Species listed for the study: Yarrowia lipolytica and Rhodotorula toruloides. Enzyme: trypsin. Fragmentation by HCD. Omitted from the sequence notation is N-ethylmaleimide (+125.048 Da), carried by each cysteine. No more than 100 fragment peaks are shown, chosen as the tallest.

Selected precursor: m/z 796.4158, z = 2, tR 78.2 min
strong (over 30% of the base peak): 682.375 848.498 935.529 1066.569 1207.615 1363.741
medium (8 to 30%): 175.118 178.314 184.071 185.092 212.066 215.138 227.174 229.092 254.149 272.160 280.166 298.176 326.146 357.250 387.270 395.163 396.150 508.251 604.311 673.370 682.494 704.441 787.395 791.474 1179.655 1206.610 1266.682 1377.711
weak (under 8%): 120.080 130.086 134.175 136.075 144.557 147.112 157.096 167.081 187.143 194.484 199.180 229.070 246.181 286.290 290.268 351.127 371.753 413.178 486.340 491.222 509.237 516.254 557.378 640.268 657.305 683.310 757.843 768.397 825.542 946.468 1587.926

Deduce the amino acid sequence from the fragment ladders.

The precursor ion (m/z 796.4158, charge 2+) has a neutral mass of 1590.817 Da.

y ions, from the C-terminus, starting at water plus a proton (19.018):
y1 175.118: +156.100 = R
y3 387.270: +212.152 = possibly L/I + V
y4 486.340: +99.070 = V
y5 557.378: +71.038 = A
y6 704.441: +147.063 = F
y7 791.474: +87.033 = S
y8 848.498: +57.024 = G
y9 935.529: +87.031 = S
y10 1066.569: +131.040 = M
y11 1179.655: +113.086 = L/I
y12 1266.682: +87.027 = S
y13 1363.741: +97.059 = P
Step from the last y ion to MH+: 228.08 = possibly M + P, or N + N

The b series is read from the N-terminus and starts from a proton (1.007):
b2 229.092: +228.085 = possibly M + P, or N + N
b3 326.146: +97.054 = P
b4 413.178: +87.032 = S
b6 657.305: +244.127 = possibly F + P, or L/I + M

What the steps support is <228.085>PSLMSGSFAV<212.152>R; they leave the rest open. Any L could be I.

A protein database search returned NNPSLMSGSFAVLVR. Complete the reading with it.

228.085: NN, 228.086 by calculation
212.152: LV, 212.152 by calculation
The peptide's calculated mass is 1590.819 Da.

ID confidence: very strong, 99%
What each peak is: 1066.57 y10, 935.53 y9, 682.38 y13(2+), 1363.74 y13, 848.50 y8, 1179.66 y11, 229.09 b2, 1266.68 y12, 280.17 internal-PSL-H2O, 175.12 y1, 298.18 internal-PSL, 673.37 y13-H2O(2+), 212.07 b2-NH3, 396.15 b4-NH3, 791.47 y7, 508.25 b5-H2O, 395.16 b4-H2O, 387.27 y3, 185.09 internal-PS, 704.44 y6, 326.15 b3, 509.24 b5-NH3, 557.38 y5, 167.08 internal-PS-H2O, 640.27 b6-NH3, 657.31 b6, 120.08 immonium F, 157.10 internal-PS-CO, 413.18 b4, 486.34 y4